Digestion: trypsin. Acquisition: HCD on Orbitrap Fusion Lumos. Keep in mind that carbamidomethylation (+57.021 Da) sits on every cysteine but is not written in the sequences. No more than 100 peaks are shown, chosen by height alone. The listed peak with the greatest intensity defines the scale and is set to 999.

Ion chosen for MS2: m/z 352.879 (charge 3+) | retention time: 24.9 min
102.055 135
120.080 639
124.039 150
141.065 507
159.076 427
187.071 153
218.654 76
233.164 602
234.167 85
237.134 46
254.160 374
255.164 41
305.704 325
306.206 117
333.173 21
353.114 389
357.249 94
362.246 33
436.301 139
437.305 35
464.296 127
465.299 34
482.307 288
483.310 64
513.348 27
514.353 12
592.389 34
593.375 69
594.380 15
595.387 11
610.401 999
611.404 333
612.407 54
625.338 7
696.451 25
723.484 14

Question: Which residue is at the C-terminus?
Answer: Lysine (K).

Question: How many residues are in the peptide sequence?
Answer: The peptide has 9 residues.

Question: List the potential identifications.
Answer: GEFIPRPIK
Conf.: 99%

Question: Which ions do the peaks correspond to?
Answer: [(610.401, "y5"), (120.080, "imm. F"), (159.076, "a2"), (254.160, "int PR"), (611.404, "y5 13C"), (305.704, "y5²⁺"), (187.071, "b2"), (102.055, "imm. E"), (464.296, "int IPRP"), (306.206, "y5²⁺ 13C"), (357.249, "y3"), (593.375, "y5-NH3"), (612.407, "y5 13C2"), (255.164, "int PR 13C"), (465.299, "int IPRP 13C"), (362.246, "y6²⁺"), (513.348, "y4"), (594.380, "y5-NH3 13C"), (723.484, "y6"), (514.353, "y4 13C"), (595.387, "y5-NH3 13C2")]

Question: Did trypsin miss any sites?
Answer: No missed sites.